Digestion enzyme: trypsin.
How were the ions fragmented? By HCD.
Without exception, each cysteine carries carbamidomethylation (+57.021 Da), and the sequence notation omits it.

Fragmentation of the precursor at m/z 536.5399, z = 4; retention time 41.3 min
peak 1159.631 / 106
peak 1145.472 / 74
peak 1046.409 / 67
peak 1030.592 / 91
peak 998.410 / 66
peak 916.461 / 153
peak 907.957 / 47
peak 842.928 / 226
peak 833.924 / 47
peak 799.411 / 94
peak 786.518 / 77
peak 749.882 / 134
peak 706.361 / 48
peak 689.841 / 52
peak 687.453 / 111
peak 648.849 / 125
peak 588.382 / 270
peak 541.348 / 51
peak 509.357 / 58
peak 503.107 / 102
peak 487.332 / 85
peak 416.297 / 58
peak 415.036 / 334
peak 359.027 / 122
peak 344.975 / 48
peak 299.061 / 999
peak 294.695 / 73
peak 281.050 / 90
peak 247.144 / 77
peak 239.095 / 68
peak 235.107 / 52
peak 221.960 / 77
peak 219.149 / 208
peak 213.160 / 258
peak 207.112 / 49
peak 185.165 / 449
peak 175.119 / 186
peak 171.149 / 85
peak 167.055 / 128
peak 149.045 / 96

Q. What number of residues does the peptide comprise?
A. A total of 19 residues.

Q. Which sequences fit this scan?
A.
* IVVFSVSN[Deamidated]HEEDVVTALKR | secure, 99%

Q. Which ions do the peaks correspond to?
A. a2 = 185.17, y5 = 588.38, b2 = 213.16, y15^2 = 842.93, int. VF-CO = 219.15, y1 = 175.12, y16^2 = 916.46, y13^2 = 749.88, y11^2 = 648.85, y6 = 687.45, y10 = 1159.63, y14^2 = 799.41, y9 = 1030.59, y4 = 487.33, y7 = 786.52, int. VF = 247.14, y5^2 = 294.70, y3 = 416.30, int. FS = 235.11, int. FS-CO = 207.11, y12^2 = 706.36, y15-H2O^2 = 833.92, y16-NH3^2 = 907.96

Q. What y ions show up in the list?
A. y1, y3, y4, y5, y6, y7, y9, y10, y11, y12, y13, y14, y15 and y16.

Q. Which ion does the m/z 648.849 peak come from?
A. The identity of the m/z 648.849 peak is y11^2: the last 11 residues (HEEDVVTALKR), charge 2+.